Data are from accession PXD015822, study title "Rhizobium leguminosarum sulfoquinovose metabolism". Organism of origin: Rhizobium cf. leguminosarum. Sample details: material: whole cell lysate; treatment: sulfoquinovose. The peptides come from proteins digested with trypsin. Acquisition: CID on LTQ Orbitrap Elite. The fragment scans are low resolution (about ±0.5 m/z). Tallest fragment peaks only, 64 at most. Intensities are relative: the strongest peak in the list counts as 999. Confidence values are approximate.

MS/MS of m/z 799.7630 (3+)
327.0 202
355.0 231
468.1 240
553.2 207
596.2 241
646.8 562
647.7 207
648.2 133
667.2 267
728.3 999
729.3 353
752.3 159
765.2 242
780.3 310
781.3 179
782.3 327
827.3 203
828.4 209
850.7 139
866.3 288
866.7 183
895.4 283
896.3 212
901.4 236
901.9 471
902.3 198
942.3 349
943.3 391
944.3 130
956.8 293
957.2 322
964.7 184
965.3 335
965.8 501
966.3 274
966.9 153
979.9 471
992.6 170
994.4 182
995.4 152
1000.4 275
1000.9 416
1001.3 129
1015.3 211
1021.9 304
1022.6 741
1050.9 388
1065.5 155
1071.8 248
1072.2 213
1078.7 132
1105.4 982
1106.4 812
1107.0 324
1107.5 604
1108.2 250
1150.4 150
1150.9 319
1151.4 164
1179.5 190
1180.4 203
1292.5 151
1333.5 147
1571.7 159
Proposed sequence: PSAVIQALDVANIYDVPIAYHK
Confidence: 99%
Other candidates: nothing close
Precursor mass error: -2.8 ppm; Share of listed intensity explained: 50%; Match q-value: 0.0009; Neutral mass: 2396.267 Da
What each peak is: 728.3 y6, 1105.4 y9, 1106.4 y9 iso1, 646.8 b13(2+), 965.8 y17(2+), 901.9 y16(2+), 729.3 y6 iso1, 942.3 y8, 1107.0 y20(2+), 1150.9 y21(2+), 780.3 b8, 1021.9 y18(2+), 866.3 y15(2+), 895.4 b9, 667.2 b7, 1071.8 y19(2+), 596.2 b6, 468.1 b5, 355.0 b4, 553.2 y9(2+), 827.3 y7, 1179.5 b12, 994.4 b10, 781.3 b8 iso1, 752.3 y13(2+) or a8, 1065.5 b11, 1292.5 b13